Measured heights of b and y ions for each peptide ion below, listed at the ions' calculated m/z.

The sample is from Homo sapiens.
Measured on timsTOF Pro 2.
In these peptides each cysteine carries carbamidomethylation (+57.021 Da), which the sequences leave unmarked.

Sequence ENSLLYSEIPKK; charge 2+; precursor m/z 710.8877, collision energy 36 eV
275.208 73 y(2)
372.261 83 y(3)
444.209 17 b(4)
485.345 70 y(4)
701.419 100 y(6)
864.483 58 y(7)
977.567 14 y(8)
1090.651 17 y(9)
1177.683 30 y(10)

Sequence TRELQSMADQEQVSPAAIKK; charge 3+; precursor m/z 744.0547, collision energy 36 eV
258.156 52 b(2)
275.208 17 y(2)
357.729 54 y(7)^2
358.190 23 b(6)^2
387.199 17 b(3)
388.292 5 y(3)
423.711 20 b(7)^2
459.229 30 b(8)^2
459.329 12 y(4)
471.293 23 y(9)^2
500.283 17 b(4)
516.743 12 b(9)^2
530.366 15 y(5)
535.814 25 y(10)^2
580.772 18 b(10)^2
599.843 17 y(11)^2
627.419 58 y(6)
628.341 21 b(5)
645.293 42 b(11)^2
657.357 22 y(12)^2
709.322 35 b(12)^2
714.451 100 y(7)
715.373 13 b(6)
758.395 9 y(14)^2
758.857 14 b(13)^2
802.373 24 b(14)^2
813.519 28 y(8)
846.414 21 b(7)
917.451 19 b(8)
941.578 46 y(9)
987.004 5 y(18)^2
1032.478 16 b(9)
1070.620 19 y(10)
1160.536 14 b(10)
1289.579 16 b(11)
1313.706 11 y(12)
1384.743 11 y(13)
1417.638 20 b(12)
1603.738 6 b(14)

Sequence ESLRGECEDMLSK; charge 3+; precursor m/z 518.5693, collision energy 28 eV
234.145 100 y(2)
347.229 62 y(3)
478.269 9 y(4)
486.267 29 b(4)
543.289 34 b(5)
593.296 32 y(5)
669.313 49 y(11)^2
672.331 23 b(6)
722.339 49 y(6)
832.362 24 b(7)
882.370 46 y(7)

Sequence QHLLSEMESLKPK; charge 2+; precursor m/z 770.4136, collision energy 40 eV
244.166 65 y(2)
266.125 100 b(2)
492.293 12 b(4)
968.451 64 b(8)
1048.534 13 y(9)
1161.618 13 y(10)
1274.702 12 y(11)